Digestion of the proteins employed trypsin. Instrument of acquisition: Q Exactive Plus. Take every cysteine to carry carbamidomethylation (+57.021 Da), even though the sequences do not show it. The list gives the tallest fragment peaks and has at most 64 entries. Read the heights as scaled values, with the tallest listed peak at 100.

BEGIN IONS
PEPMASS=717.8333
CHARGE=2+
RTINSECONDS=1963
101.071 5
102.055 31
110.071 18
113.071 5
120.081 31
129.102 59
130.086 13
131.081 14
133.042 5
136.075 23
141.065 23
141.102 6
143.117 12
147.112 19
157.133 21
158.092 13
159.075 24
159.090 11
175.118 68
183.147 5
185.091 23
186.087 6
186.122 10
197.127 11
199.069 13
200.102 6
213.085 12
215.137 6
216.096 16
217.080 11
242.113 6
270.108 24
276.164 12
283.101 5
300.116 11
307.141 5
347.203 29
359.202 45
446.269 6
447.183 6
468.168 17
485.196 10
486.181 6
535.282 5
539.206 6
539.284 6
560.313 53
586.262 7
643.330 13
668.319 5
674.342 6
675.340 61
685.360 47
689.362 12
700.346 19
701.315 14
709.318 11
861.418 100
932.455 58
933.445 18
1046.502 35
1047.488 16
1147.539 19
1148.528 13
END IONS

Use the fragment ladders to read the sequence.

The precursor's neutral mass is 1433.652 Da, given m/z 717.8333 and charge 2+.

y ions in order from the C-terminus, measured from water plus a proton (19.018):
y1 175.118: +156.100 = R
y2 276.164: +101.046 = T
y3 347.203: +71.039 = A
y4 446.269: +99.066 = V
y5 560.313: +114.044 = N
y6 675.340: +115.027 = D
y7 861.418: +186.078 = W
y8 932.455: +71.037 = A
y9 1046.502: +114.047 = N
y10 1147.539: +101.037 = T
Subtracting the last y ion from MH+: 287.12 = a gap, perhaps T + W

Sequence with mass gaps: <gap 287.12>TNAWDNVATR.

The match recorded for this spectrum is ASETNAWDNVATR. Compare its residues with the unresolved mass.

ASE accounts for the 287.12 gap (calc. 287.112).
Its calculated mass is 1433.654 Da, and the precursor gives 1433.652.

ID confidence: 0.99
Fragment annotation:
mz,ion
102.055,E immonium
131.081,a2+
141.065,b2-H2O+
158.092,y1-NH3+
159.075,b2+
159.090,W immonium
175.118,y1+
186.087,int. NA
199.069,int. SE-H2O
216.096,int. TN
217.080,int. SE
270.108,b3-H2O+
276.164,y2+
347.203,y3+
446.269,y4+
485.196,b5-H2O+
486.181,b5-NH3+
560.313,y5+
675.340,y6+
709.318,precursor-NH3++
861.418,y7+
932.455,y8+
1046.502,y9+
1147.539,y10+